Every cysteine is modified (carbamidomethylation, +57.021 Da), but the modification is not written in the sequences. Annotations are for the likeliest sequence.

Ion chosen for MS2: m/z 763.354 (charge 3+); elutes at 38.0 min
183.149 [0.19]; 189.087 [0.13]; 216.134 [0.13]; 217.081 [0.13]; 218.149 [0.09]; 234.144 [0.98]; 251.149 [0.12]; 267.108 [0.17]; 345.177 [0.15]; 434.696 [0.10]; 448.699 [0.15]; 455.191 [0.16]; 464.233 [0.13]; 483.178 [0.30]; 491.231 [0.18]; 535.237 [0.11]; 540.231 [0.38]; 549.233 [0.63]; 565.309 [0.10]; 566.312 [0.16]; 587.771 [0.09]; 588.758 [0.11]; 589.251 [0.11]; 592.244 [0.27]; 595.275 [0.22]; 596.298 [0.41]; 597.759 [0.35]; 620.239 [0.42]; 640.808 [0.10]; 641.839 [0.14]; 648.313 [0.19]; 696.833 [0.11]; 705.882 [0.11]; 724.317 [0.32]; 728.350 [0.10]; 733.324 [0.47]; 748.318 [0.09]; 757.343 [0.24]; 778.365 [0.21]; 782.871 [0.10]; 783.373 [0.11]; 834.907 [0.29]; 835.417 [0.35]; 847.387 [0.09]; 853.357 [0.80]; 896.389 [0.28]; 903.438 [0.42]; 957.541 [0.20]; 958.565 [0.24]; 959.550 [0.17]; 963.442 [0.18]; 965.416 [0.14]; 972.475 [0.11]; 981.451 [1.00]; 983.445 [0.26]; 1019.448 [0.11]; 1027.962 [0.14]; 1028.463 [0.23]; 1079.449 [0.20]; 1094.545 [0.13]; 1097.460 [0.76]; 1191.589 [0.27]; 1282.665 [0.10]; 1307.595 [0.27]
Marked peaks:
189.09 → a2
216.13 → y2-18
217.08 → b2
234.14 → y2
251.15 → int(HL)
267.11 → int(EH)
345.18 → y3-18
448.70 → b7^2
464.23 → y4
483.18 → b4
491.23 → y8^2
540.23 → b9-18^2
549.23 → b9^2
588.76 → b10-18^2
589.25 → b10-17^2
592.24 → a5
595.28 → y5
596.30 → y10^2
597.76 → b10^2
620.24 → b5
648.31 → y16^3
696.83 → y12^2
724.32 → y6
733.32 → b6
757.34 → p-18^3
778.37 → y13^2
782.87 → b13^2
783.37 → b13^2 iso1
834.91 → y14^2
847.39 → b14^2
853.36 → y7
896.39 → b7
903.44 → y15^2
963.44 → b16^2
965.42 → b8-18
981.45 → y8
1019.45 → b17-17^2
1027.96 → b17^2
1028.46 → b17^2 iso1
1079.45 → b9-18
1094.55 → y9
1097.46 → b9
1191.59 → y10
1307.60 → b11
Possible identities:
#1 SEEHHLYSNPIKEEMTESK: 0.99
Modifications: none | Molecular formula: C97H150N26O36S | Bonds covered: 15 of 18 | Protein: U2 snRNP-associated SURP motif-containing protein (U2SURP, O15042) | Residues: 811-829

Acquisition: Biological source: Homo sapiens. Experimental condition: strain: K562; treatment: none (nuclear proteome); extract: nuclear extract, FASP digest; method: label-free, SAX fractionation; fraction: SAX pH 5. The proteins were cleaved with trypsin. The experiment used HCD for fragmentation.